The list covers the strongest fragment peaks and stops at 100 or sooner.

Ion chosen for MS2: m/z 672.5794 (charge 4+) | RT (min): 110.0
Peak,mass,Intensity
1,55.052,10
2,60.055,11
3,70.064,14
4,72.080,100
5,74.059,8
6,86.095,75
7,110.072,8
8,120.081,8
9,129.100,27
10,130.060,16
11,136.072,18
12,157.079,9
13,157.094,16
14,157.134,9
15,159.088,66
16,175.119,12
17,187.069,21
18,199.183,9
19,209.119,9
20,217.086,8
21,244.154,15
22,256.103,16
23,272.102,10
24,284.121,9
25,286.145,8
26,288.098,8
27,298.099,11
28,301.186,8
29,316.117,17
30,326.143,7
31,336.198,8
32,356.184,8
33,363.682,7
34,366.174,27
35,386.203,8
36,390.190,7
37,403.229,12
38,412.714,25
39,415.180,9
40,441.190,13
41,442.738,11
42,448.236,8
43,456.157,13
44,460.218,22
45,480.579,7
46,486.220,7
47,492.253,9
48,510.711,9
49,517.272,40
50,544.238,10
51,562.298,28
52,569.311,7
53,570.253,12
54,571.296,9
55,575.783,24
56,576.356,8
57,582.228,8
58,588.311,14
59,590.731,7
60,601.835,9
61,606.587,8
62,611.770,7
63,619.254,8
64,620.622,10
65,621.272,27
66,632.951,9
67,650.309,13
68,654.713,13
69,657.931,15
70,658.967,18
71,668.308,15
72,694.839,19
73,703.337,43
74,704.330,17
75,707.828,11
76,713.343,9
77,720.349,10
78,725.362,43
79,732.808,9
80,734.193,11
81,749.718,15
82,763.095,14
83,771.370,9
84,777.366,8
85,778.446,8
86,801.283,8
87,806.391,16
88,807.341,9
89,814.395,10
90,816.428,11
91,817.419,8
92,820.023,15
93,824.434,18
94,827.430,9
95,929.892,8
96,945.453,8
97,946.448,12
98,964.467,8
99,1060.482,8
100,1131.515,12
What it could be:
- HEVPVYVASWMTGVADELDANVER	very high, 99%
PTMs: none; Elemental formula: C118H179N31O39S; Error: +7.0 ppm; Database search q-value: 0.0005; Precursor neutral mass: 2686.288 Da
Assigned peaks: 175.119 -> y1, 403.229 -> y3, 517.272 -> y4, 588.311 -> y5, 703.337 -> y6, 816.428 -> y7, 945.453 -> y8, 1060.482 -> y9, 1131.515 -> y10, 694.839 -> y13^2+, 366.174 -> b3, 562.298 -> b5, 725.362 -> b6, 824.434 -> b7, 412.714 -> b7^2+, 448.236 -> b8^2+, 650.309 -> b11^2+, 814.395 -> b15^2+, 386.203 -> y3-NH3, 286.145 -> y5-NH3^2+, 575.783 -> b10-H2O^2+, 720.349 -> b13-H2O^2+, 668.308 -> p-NH3^4+, 187.069 -> int(AD), 415.180 -> int(VADE), 70.064 -> P immonium, 72.080 -> V immonium, 74.059 -> T immonium, 86.095 -> L/I immonium, 110.072 -> H immonium

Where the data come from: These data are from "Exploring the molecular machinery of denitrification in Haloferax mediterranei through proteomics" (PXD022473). Organism of origin: Haloferax mediterranei ATCC 33500. Membrane pellet solubilised with Triton X-100, enriched by DEAE-Sepharose then Q-Sepharose; TCA precipitation, reduction, alkylation, trypsin in-solution digestion, C18 desalting; Agilent 1290 LC with AdvanceBio peptide mapping column, 6550 QTOF, positive ESI, Auto MS/MS top 20. Proteolysis: trypsin. Fragmentation | CID.